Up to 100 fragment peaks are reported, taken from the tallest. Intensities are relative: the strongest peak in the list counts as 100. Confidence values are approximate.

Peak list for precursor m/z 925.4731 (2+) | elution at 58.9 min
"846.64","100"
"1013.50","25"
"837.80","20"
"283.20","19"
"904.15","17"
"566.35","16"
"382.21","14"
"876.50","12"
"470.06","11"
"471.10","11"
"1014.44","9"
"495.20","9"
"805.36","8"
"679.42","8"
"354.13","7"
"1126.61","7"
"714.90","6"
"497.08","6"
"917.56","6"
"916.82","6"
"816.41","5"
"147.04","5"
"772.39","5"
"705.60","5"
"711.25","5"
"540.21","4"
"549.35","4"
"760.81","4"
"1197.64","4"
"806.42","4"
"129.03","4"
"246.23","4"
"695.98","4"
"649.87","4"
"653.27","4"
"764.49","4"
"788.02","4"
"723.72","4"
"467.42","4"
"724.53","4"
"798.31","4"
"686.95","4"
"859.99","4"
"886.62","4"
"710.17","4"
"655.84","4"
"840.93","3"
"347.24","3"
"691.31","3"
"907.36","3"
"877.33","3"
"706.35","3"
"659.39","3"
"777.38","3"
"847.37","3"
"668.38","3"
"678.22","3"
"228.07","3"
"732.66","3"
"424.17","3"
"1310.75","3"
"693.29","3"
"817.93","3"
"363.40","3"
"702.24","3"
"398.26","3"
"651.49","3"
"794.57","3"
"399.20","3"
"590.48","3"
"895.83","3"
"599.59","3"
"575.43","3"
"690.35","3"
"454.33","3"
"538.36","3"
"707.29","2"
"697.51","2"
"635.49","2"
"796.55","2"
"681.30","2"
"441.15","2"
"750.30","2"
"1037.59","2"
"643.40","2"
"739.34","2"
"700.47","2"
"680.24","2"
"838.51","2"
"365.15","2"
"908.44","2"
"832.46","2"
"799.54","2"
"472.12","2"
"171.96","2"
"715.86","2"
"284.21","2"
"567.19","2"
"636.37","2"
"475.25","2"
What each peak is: 147.04 y1, 246.23 y2, 347.24 y3, 475.25 y4, 690.35 y6, 805.36 y7, 876.50 y8, 1013.50 y9, 1126.61 y10, 1197.64 y11, 1310.75 y12, 846.64 y16 2+, 441.15 b4, 540.21 b5, 653.27 b6, 424.17 b4-NH3, 228.07 a2, 806.42 y7 M+1, 877.33 y8 M+1, 1014.44 y9 M+1
Possible identities:
1. (carb)-DPGQVLAIHADNTQTVK | fairly high, 90%
PTMs: carbamylation on the N-terminus
Formula: C78H128N24O28
Calculated mass: 1848.9330 Da
Precursor mass error: -0.7 ppm
Explained intensity: 37%
Backbone bonds with an ion: 13 of 16
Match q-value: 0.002
Measured neutral mass: 1848.932 Da
Stretches of unproven order: P2-Q4, N12-T13

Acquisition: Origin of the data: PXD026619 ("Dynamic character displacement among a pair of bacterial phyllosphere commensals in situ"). Species in the dataset: Rhizobium sp. Leaf68 and Sphingomonas sp. Leaf257. Proteins were proteolysed with trypsin. The measurements used Orbitrap Fusion as the mass spectrometer and HCD for fragmentation. The fragment scans are low resolution (about ±0.5 m/z).